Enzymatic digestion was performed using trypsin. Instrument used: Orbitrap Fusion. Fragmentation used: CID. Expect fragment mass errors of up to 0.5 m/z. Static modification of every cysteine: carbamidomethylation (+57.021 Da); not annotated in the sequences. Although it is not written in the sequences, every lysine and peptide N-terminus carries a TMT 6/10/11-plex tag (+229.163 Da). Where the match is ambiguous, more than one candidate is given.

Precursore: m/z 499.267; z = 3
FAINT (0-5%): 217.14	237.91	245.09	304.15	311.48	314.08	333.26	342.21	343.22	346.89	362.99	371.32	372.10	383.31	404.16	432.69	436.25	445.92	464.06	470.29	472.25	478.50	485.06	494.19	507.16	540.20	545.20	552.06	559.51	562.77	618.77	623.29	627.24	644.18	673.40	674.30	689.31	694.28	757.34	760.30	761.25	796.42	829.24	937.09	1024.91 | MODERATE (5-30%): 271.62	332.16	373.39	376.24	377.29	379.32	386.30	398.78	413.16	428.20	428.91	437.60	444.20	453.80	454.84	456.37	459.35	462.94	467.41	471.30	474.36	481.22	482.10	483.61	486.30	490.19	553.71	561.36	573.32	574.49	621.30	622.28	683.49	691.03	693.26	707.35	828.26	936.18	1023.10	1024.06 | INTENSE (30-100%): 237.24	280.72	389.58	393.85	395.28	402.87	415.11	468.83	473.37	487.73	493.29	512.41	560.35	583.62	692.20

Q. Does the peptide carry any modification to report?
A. Negative.

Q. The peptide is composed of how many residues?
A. A total of 9 residues.

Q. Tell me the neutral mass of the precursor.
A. Multiplying (m/z − 1.00728) by 3 gives a neutral mass of 1494.779 Da.

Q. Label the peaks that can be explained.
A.
m/z 376.24: y1
m/z 473.37: y2
m/z 237.24: y2^2
m/z 560.35: y3
m/z 280.72: y3^2
m/z 707.35: y4
m/z 402.87: y5^2
m/z 692.20: b4
m/z 395.28: b5^2
m/z 512.41: b7^2
m/z 428.20: b2-H2O
m/z 493.29: prec-H2O^3
m/z 377.29: y1+i
m/z 474.36: y2+i
m/z 693.26: b4+i

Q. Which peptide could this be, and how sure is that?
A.
1. SEDMPFSPK (confidence 99%)

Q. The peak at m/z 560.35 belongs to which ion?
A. m/z 560.35, ion y3, the last 3 residues (SPK), charge 1+.

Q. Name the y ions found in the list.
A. y1, y2, y3, y4 and y5.

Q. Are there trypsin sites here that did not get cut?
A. Count: 0.

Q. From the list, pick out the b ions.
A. b4, b5 and b7.